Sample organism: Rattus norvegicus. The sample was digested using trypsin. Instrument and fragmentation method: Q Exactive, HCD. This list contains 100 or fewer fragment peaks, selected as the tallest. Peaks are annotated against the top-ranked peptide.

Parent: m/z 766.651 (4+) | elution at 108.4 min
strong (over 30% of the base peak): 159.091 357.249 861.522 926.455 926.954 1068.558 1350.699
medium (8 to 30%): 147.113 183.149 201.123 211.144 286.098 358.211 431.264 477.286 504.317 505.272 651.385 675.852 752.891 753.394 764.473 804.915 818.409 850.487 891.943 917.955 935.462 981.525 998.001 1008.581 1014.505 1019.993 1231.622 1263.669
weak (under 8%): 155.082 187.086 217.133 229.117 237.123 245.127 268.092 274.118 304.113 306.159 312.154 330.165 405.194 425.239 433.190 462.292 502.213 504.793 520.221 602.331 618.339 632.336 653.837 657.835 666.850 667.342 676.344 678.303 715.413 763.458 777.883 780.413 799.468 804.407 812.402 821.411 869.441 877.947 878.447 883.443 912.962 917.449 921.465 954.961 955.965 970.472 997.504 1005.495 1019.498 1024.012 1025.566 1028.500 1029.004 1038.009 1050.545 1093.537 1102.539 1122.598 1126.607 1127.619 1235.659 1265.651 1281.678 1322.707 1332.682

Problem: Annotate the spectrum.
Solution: 147.113 (y1 +K) | 357.249 (y3 +PI) | 504.317 (y4 +F) | 651.385 (y5 +F) | 764.473 (y6 +I) | 861.522 (y7 +P) | 431.264 (y7++) | 1008.581 (y8 +F) | 504.793 (y8++) | 780.413 (y12++) | 229.117 (b2 +DI) | 330.165 (b3 +T) | 799.468 (b7) | 1025.566 (b9 +PE) | 1126.607 (b10 +T) | 1263.669 (b11 +H) | 632.336 (b11++) | 1350.699 (b12 +S) | 675.852 (b12++) | 752.891 (b14++ +PG) | 818.409 (b15++ +M) | 891.943 (b16++ +F) | 935.462 (b17++ +S) | 1028.500 (b18++ +W) | 312.154 (b3-H2O) | 425.239 (b4-H2O) | 1332.682 (b12-H2O) | 666.850 (b12-H2O++) | 667.342 (b12-NH3++) | 926.455 (b17-H2O++) | 926.954 (b17-NH3++) | 1019.498 (b18-H2O++) | 1019.993 (b18-NH3++) | 201.123 (a2) | 1322.707 (a12) | 155.082 (internal-PG) | 183.149 (internal-PI-CO) | 211.144 (internal-PI) | 217.133 (internal-FP-CO) | 245.127 (internal-FP) | 274.118 (internal-SW) | 358.211 (internal-FPI) | 433.190 (internal-PGMF) | 520.221 (internal-PGMFS) | 602.331 (internal-PIFFP) | 715.413 (internal-PIFFPI) | 159.091 (W immonium) | 753.394 (b14++ M+1) | 1029.004 (b18++ M+1) | 1127.619 (b10 M+1)

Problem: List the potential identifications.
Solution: DITLSIRPETHSPGMFSWFPIFFPIK 0.99

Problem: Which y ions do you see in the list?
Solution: y1, y3, y4, y5, y6, y7, y8 and y12.

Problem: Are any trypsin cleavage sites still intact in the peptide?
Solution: It has none.

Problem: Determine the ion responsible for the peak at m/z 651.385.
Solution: The peak at m/z 651.385 belongs to y5, i.e. the last 5 residues (FFPIK), charge 1+.